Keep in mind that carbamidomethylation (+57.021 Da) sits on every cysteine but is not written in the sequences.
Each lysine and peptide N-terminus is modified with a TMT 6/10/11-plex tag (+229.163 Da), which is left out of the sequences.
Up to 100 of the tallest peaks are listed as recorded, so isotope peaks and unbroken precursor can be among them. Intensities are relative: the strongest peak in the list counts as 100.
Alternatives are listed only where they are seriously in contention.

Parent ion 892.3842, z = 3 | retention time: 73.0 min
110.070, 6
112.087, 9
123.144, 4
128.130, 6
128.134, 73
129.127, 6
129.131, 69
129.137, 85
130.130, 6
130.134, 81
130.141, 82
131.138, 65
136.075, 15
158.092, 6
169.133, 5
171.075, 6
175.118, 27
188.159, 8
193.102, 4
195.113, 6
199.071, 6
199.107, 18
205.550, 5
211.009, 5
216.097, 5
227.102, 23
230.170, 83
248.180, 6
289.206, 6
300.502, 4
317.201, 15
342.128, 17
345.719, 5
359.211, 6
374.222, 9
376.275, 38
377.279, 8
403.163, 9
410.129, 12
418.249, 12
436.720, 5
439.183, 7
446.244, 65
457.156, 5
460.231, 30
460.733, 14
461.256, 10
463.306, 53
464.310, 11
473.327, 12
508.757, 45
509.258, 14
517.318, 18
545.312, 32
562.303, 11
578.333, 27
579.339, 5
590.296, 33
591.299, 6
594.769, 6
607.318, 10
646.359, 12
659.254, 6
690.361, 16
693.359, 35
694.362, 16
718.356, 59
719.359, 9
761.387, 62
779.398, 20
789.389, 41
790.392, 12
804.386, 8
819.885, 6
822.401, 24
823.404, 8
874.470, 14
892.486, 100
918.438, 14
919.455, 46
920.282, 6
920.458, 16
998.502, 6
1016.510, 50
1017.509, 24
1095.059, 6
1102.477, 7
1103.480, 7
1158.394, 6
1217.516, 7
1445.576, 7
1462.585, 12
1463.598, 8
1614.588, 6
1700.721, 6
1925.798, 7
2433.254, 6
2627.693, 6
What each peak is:
129.137 → reporter ion
230.170 → intact tag
130.141 → reporter ion
130.134 → reporter ion
128.134 → reporter ion
129.131 → reporter ion
131.138 → reporter ion
718.356 → b5+
463.306 → y2+
1016.510 → y7+
919.455 → y6+
508.757 → y7++
789.389 → b6+
376.275 → y1+
693.359 → y4+
590.296 → b4+
460.231 → y6++
578.333 → y3+
822.401 → y5+
1017.509 → y7+ iso1
227.102 → PE internal
199.107 → PE-CO internal
342.128 → PED internal
920.458 → y6+ iso1
690.361 → a5+
694.362 → y4+ iso1
460.733 → y6++ iso1
918.438 → b7+
509.258 → y7++ iso1
1462.585 → b12-H3PO4+
790.392 → b6+ iso1
562.303 → a4+
464.310 → y2+ iso1
461.256 → b3+
374.222 → b2+
719.359 → b5+ iso1
377.279 → y1+ iso1
823.404 → y5+ iso1
804.386 → y5-H2O+
1463.598 → b12-H3PO4+ iso1
1102.477 → b9-H3PO4+
1103.480 → b9-H3PO4+ iso1
439.183 → PPED internal
591.299 → b4+ iso1
130.130 → reporter ion
195.113 → PP internal
998.502 → y7-H2O+
128.130 → reporter ion
129.127 → reporter ion
579.339 → y3+ iso1
457.156 → PEDD internal
Best hit: GSSEQAES[Phospho]DNMDVPPEDDSK (99%)
Modified residues: phosphorylation on S8
Precursor mass error: -1.9 ppm
Intensity explained: 69%
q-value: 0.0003
Protein: Interleukin enhancer-binding factor 3 (ILF3, Q12906)
Position in protein: 55-74
Neutral mass: 2674.131 Da
Order not fixed by the main ion series: G1-S2, S8-V13

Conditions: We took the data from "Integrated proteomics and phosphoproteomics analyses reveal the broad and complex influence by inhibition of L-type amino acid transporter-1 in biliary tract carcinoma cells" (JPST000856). Species sampled: Homo sapiens. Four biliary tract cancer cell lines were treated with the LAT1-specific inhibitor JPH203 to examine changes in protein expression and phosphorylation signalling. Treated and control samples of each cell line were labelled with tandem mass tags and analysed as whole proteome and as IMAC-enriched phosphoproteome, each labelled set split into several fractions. Sample details: strain: KKU-213; material: biliary tract cancer cells; extract: whole proteome. enzyme=trypsin. Instrument | Q Exactive.